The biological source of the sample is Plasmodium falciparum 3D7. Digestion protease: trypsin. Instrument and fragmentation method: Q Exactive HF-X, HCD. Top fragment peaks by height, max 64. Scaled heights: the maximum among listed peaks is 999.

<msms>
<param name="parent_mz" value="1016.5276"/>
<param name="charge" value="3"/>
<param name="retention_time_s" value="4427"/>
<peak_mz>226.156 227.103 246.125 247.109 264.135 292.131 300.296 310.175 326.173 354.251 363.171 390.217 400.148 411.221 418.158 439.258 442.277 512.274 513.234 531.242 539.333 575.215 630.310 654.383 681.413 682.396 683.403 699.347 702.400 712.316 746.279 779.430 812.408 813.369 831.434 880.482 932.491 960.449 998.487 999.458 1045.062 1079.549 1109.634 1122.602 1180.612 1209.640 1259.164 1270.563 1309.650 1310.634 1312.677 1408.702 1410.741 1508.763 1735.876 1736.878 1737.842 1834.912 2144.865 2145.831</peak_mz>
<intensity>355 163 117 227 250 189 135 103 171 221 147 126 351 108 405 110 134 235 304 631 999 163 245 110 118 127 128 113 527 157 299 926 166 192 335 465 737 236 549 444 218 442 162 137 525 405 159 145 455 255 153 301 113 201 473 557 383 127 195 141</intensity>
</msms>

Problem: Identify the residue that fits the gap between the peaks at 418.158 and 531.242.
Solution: Peak-to-peak difference 113.084; matches leucine or isoleucine (L/I), residue mass 113.084.

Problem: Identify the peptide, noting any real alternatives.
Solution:
- SGDSALVSLEPKKPMVVETFTEYPPLGR (99%)

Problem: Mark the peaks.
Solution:
- y4, 442.277
- y5, 539.333
- y6, 702.400
- y7, 831.434
- y8, 932.491
- y9, 1079.549
- y10, 1180.612
- y11, 1309.650
- y12, 1408.702
- y15, 1735.876
- y18(2+), 1045.062
- y21(2+), 1209.640
- y22(2+), 1259.164
- b5, 418.158
- b6, 531.242
- b7, 630.310
- b5-H2O, 400.148
- b6-H2O, 513.234
- b9-H2O, 812.408
- internal PK, 226.156
- internal EP, 227.103
- internal PKK, 354.251
- internal PKKPMV, 681.413
- y15 M+1, 1736.878

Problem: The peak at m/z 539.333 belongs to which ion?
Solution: m/z 539.333, ion y5, the last 5 residues (PPLGR), charge 1+.

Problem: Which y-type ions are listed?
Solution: y4, y5, y6, y7, y8, y9, y10, y11, y12, y15, y18, y21 and y22.

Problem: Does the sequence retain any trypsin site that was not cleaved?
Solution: Missed sites: 1, after K12.

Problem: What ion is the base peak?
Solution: The annotation at m/z 539.333 is y5, which stands for the last 5 residues (PPLGR), charge 1+.